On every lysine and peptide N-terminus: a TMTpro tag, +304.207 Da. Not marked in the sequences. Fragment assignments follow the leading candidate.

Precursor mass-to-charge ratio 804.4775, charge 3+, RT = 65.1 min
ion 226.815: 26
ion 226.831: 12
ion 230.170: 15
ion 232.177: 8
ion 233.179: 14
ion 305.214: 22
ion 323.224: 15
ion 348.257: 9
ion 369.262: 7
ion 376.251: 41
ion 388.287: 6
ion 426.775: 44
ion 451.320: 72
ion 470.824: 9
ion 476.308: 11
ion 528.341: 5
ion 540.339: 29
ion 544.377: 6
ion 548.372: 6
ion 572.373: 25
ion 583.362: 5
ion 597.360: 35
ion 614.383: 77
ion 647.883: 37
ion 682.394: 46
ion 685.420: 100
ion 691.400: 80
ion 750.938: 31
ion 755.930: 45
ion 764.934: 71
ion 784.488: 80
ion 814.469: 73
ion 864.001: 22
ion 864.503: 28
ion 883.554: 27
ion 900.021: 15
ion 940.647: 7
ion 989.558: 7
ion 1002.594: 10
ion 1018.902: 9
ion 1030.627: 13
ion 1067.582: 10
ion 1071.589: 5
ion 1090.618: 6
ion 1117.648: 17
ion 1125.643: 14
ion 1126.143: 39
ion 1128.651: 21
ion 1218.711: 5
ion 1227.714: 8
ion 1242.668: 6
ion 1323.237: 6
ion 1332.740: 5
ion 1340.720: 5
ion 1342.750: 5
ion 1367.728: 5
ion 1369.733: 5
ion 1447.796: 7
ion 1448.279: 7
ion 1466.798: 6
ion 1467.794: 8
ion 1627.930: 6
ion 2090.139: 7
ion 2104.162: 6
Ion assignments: 305.214 intact tag, 369.262 b1^2+, 426.775 b2^2+, 451.320 y1, 476.308 b3^2+, 540.339 b4^2+, 597.360 b5^2+, 614.383 y2, 647.883 b6^2+, 682.394 b7-H2O^2+, 685.420 y3, 691.400 b7^2+, 755.930 b8-H2O^2+, 764.934 b8^2+, 784.488 y4, 814.469 b9^2+, 864.001 b10^2+, 864.503 b10^2+ M+1, 883.554 y5, 1030.627 y6, 1117.648 y7, 1218.711 y8, 1332.740 y9, 1627.930 b9
Assignment: KDVQNTSFVVAYK
Confidence: 99%
Calculated mass: 2410.4042 Da
Error: +2.7 ppm
Intensity explained: 68%
Cleavages seen: 12 of 12
Measured neutral mass: 2410.411 Da
Order taken from the database: none

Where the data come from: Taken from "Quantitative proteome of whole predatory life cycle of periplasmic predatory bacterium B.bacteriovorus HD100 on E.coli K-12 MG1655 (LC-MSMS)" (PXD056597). The sample comes from Bdellovibrio bacteriovorus HD100. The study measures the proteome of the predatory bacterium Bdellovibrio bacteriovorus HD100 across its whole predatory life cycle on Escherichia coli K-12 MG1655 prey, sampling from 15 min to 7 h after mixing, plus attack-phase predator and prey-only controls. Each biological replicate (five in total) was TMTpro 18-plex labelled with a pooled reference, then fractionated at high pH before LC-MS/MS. Recorded for this sample: strain: HD100 and K-12 MG1655; material: cell pellet; genotype: wild type; medium: Ca/HEPES buffer. Digestion protease: trypsin. Which instrument? Orbitrap Fusion Lumos.